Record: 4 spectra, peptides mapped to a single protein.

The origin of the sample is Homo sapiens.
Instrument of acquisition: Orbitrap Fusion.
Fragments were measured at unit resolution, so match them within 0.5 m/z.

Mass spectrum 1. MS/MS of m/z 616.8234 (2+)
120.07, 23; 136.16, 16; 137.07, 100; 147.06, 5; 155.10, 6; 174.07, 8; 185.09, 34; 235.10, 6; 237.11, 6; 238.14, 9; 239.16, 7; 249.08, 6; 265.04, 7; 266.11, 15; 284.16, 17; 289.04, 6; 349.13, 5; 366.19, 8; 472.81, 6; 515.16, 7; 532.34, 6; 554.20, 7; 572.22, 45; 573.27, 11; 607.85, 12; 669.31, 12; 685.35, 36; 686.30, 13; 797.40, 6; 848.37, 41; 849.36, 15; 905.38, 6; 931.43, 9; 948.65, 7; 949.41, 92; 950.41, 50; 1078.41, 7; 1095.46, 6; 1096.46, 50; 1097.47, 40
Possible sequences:
* K[+8.0142]FTYLGSQDR[+10.0083], probability 0.99
Labelled peaks: 185.09: y(1); 515.16: y(4); 572.22: y(5); 685.35: y(6); 848.37: y(7); 949.41: y(8); 1096.46: y(9); 284.16: b(2); 554.20: y(5)-18; 931.43: y(8)-18; 1078.41: y(9)-18; 266.11: b(2)-18; 905.38: a(8); 607.85: parent-18^2; 120.07: immonium F; 136.16: immonium Y; 573.27: y(5) iso1; 686.30: y(6) iso1; 849.36: y(7) iso1; 950.41: y(8) iso1; 1097.47: y(9) iso1

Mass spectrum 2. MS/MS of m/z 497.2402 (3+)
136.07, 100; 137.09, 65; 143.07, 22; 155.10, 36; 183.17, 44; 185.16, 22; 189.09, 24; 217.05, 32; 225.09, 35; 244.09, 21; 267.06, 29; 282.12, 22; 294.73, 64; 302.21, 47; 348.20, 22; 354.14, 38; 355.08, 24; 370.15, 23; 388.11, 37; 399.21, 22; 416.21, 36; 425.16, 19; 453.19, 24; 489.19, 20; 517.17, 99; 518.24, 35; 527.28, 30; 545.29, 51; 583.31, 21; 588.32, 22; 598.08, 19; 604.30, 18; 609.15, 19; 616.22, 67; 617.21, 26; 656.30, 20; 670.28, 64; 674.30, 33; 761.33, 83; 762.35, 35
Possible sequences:
* YSHEVLSEENFK[+8.0142], probability 0.99
Labelled peaks: 155.10: y(1); 302.21: y(2); 416.21: y(3); 545.29: y(4); 674.30: y(5); 761.33: y(6); 388.11: b(3); 517.17: b(4); 616.22: b(5); 399.21: y(3)-17; 656.30: y(5)-18; 370.15: b(3)-18; 489.19: a(4); 136.07: immonium Y; 518.24: b(4) iso1; 617.21: b(5) iso1; 762.35: y(6) iso1

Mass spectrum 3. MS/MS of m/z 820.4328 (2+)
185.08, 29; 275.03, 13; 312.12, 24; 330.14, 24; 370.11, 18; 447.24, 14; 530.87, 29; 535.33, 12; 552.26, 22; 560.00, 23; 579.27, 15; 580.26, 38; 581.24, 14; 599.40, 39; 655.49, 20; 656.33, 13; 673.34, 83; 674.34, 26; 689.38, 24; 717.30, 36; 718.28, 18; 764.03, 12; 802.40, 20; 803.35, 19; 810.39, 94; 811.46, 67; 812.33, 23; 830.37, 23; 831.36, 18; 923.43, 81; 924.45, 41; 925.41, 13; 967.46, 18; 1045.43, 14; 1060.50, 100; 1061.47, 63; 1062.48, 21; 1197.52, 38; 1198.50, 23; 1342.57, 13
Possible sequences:
* LSEIHHLHPEYVR[+10.0083], probability 0.99
Labelled peaks: 185.08: y(1); 447.24: y(3); 673.34: y(5); 810.39: y(6); 923.43: y(7); 1060.50: y(8); 530.87: y(8)^2; 1197.52: y(9); 599.40: y(9)^2; 764.03: y(12)^2; 330.14: b(3); 580.26: b(5); 717.30: b(6); 830.37: b(7); 967.46: b(8); 312.12: b(3)-18; 552.26: a(5); 802.40: a(7); 581.24: b(5) iso1; 674.34: y(5) iso1; 718.28: b(6) iso1; 924.45: y(7) iso1; 1061.47: y(8) iso1; 1198.50: y(9) iso1

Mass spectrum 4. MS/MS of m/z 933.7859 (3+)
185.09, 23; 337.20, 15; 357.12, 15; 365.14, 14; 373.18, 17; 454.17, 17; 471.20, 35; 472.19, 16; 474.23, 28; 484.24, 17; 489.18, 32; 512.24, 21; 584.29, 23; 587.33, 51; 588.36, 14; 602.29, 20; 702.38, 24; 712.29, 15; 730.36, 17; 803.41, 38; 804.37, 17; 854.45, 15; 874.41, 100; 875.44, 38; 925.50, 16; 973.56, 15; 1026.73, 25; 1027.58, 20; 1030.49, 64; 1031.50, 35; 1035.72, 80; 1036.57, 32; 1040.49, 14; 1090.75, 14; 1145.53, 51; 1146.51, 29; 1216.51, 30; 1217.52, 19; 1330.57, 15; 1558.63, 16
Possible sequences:
* SGTQDIQPGPLFNNNADGVATDITSTR[+10.0083], probability 0.99
Labelled peaks: 185.09: y(1); 373.18: y(3); 474.23: y(4); 587.33: y(5); 702.38: y(6); 803.41: y(7); 874.41: y(8); 973.56: y(9); 1030.49: y(10); 1145.53: y(11); 1216.51: y(12); 1330.57: y(13); 1558.63: y(15); 1035.72: y(20)^2; 489.18: b(5); 602.29: b(6); 730.36: b(7); 1026.73: y(20)-18^2; 1090.75: y(21)-18^2; 357.12: b(4)-17; 471.20: b(5)-18; 584.29: b(6)-18; 712.29: b(7)-18; 1040.49: b(21)-18^2; 588.36: y(5) iso1; 804.37: y(7) iso1; 875.44: y(8) iso1; 1031.50: y(10) iso1; 1146.51: y(11) iso1; 1217.52: y(12) iso1

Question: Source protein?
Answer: Zinc finger CCCH-type antiviral protein 1 (ZC3HAV1, Q7Z2W4).

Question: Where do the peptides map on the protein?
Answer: YSHEVLSEENFK (108-119), KFTYLGSQDR (296-305), SGTQDIQPGPLFNNNADGVATDITSTR (417-443), LSEIHHLHPEYVR (730-742).

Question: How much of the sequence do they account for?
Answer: Coverage by residue: 62 of 902 (7%).